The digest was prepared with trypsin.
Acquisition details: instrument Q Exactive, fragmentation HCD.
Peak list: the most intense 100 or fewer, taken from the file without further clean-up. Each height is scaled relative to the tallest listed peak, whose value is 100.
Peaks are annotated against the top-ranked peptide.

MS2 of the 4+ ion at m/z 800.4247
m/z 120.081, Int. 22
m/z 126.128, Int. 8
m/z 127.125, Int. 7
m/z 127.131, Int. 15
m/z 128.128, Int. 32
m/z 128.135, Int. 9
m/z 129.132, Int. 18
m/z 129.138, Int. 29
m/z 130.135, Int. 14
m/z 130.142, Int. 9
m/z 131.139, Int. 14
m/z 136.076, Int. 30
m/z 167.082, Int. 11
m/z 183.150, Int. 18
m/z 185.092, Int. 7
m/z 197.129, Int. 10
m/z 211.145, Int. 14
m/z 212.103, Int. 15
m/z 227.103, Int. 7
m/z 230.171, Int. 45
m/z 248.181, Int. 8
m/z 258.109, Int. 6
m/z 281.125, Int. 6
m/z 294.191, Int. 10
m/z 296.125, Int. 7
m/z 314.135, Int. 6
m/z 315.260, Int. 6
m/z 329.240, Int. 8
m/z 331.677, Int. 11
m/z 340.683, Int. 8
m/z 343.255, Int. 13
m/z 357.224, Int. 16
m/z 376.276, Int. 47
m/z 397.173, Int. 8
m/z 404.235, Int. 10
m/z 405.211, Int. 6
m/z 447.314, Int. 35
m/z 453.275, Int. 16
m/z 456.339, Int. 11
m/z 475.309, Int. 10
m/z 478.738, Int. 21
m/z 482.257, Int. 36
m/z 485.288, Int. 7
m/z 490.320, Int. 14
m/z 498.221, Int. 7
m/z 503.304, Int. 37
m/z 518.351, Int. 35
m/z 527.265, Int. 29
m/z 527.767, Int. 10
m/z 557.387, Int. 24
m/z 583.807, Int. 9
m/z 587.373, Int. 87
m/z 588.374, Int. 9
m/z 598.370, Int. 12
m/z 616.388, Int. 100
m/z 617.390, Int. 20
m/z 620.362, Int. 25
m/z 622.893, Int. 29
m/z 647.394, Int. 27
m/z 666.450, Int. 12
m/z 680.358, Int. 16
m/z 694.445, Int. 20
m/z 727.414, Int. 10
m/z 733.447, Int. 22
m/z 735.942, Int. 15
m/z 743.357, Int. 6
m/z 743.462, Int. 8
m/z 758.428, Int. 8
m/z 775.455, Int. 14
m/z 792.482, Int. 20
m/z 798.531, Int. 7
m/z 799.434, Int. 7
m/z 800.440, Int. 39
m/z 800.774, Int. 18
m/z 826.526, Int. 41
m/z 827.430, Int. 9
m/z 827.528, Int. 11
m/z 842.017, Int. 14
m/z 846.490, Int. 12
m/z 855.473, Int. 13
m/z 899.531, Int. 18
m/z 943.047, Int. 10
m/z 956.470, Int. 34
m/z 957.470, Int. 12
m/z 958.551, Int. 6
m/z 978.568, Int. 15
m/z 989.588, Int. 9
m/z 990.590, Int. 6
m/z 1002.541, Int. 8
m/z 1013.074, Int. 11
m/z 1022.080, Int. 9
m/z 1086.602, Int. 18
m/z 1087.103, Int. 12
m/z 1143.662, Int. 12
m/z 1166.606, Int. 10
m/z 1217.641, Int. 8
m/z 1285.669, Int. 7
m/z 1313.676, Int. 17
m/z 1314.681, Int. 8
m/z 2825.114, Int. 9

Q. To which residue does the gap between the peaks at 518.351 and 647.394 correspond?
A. The peaks are 129.043 apart, matching glutamate (E) with residue mass 129.043.

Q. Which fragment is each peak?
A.
  120.081 imm. F
  126.128 tag reporter
  127.125 tag reporter
  127.131 tag reporter
  128.128 tag reporter
  128.135 tag reporter
  129.132 tag reporter
  129.138 tag reporter
  130.135 tag reporter
  130.142 tag reporter
  131.139 tag reporter
  230.171 cleaved tag
  296.125 int(DPT-H2O)
  314.135 int(DPT)
  331.677 b4-H2O++
  340.683 b4++
  376.276 y1
  405.211 b5-H2O++
  447.314 y2
  478.738 b6++
  482.257 b2
  518.351 y3
  527.265 b7++
  527.767 b7++ iso1
  583.807 b8++
  647.394 y4
  680.358 b4
  727.414 y12-H2O++
  758.428 y5-NH3
  775.455 y5
  799.434 a5
  827.430 b5
  846.490 y6
  956.470 b6
  957.470 b6 iso1
  1143.662 y9
  1166.606 b8
  1313.676 b9
  1314.681 b9 iso1

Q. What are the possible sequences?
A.
#1 [+229.1629]-HDPTFEPLFPSETTLNPSLAQEAAK[+229.1629]	99%

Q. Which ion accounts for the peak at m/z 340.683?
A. m/z 340.683 corresponds to b4++, i.e. the first 4 residues (HDPT), charge 2+.

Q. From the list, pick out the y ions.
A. y1, y2, y3, y4, y5, y6 and y9.

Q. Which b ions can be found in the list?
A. b2, b4, b5, b6, b7, b8 and b9.